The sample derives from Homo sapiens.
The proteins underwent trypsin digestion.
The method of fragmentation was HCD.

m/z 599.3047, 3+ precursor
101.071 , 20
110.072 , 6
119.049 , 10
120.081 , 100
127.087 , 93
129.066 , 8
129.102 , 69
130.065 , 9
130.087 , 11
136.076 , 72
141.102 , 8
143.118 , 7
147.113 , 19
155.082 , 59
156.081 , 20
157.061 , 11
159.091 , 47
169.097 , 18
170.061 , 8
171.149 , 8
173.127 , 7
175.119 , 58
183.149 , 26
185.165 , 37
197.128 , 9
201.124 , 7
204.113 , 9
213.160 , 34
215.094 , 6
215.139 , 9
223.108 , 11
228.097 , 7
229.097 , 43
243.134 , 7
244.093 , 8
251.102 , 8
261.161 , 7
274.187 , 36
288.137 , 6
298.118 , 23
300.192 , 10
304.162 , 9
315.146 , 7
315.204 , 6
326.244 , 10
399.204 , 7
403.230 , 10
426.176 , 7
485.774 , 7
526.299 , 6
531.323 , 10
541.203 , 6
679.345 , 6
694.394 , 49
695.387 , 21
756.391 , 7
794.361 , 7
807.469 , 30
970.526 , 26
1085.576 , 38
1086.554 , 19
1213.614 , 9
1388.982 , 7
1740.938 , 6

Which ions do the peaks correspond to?
175.119: y1; 274.187: y2; 403.230: y3; 531.323: y4; 694.394: y5; 807.469: y6; 970.526: y7; 485.774: y7²⁺; 1085.576: y8; 1213.614: y9; 155.082: b2; 127.087: a2; 215.139: int LE-CO; 243.134: int LE; 244.093: int QD; 315.146: int WQ; 101.071: immonium Q; 136.076: immonium Y; 159.091: immonium W

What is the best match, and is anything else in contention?
* GPLEWQDYIYKEVR (near certain, 99%)

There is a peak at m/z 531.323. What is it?
m/z 531.323 = y4; the last 4 residues (KEVR), charge 1+.

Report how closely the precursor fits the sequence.
The theoretical m/z is 599.3053, which gives an error of -1.0 ppm.